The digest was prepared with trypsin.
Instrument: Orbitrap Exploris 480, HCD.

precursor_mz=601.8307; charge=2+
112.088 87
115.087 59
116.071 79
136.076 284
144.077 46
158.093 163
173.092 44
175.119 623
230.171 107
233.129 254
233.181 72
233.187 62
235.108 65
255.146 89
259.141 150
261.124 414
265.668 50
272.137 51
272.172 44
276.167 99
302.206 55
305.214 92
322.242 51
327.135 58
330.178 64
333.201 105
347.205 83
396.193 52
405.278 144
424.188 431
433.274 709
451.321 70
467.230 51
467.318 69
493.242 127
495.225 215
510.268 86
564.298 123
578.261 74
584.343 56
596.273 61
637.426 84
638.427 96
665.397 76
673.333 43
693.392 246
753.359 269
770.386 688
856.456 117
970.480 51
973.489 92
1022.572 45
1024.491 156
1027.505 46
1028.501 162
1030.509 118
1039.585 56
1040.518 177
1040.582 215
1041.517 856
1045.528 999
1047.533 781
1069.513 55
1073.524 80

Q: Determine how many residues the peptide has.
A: The peptide has 7 residues.

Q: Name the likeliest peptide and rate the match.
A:
  [TMTpro]-QPYYATR (confidence 0.99)

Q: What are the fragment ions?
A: 433.27 = b1 | 770.39 = y6 | 175.12 = y1 | 424.19 = int PYY | 136.08 = immonium Y | 753.36 = y6-NH3 | 693.39 = b3 | 495.23 = int PYYA | 158.09 = y1-NH3 | 259.14 = y2-NH3 | 405.28 = a1 | 493.24 = y4-NH3 | 856.46 = b4 | 276.17 = y2 | 305.21 = whole tag | 112.09 = immonium R-NH3 | 510.27 = y4 | 347.21 = y3 | 665.40 = a3 | 330.18 = y3-NH3 | 596.27 = int PYYAT | 673.33 = y5